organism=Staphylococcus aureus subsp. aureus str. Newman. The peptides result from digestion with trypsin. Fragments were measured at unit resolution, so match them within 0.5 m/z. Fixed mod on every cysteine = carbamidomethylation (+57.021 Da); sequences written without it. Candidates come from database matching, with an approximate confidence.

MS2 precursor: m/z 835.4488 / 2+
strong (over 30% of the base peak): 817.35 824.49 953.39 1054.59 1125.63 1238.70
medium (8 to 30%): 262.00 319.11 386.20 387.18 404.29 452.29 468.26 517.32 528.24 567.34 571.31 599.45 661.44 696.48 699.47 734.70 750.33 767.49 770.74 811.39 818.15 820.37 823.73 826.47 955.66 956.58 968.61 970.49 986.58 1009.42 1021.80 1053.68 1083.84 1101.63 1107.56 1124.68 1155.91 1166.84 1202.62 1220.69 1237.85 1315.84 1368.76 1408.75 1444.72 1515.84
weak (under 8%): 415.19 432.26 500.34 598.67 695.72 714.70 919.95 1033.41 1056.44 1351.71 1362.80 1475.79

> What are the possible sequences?
- FNGILATEGAEVLEAK[Label:13C(6)15N(2)] (99%)

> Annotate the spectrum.
262.00 (b2), 319.11 (b3), 404.29 (a4), 415.19 (b4-NH3), 432.26 (b4), 468.26 (y4), 517.32 (a5), 528.24 (b5-NH3), 567.34 (y5), 599.45 (b6-NH3), 696.48 (y6), 699.47 (b7-H2O), 767.49 (y7), 824.49 (y8), 826.47 (prec-H2O++), 953.39 (y9), 956.58 (b10-H2O), 1054.59 (y10), 1107.56 (y11-H2O), 1125.63 (y11), 1202.62 (b12), 1220.69 (y12-H2O), 1238.70 (y12), 1315.84 (b13), 1351.71 (y13), 1408.75 (y14), 1444.72 (b14), 1515.84 (b15)

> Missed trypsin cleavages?
No, none.

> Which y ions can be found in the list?
y4, y5, y6, y7, y8, y9, y10, y11, y12, y13 and y14.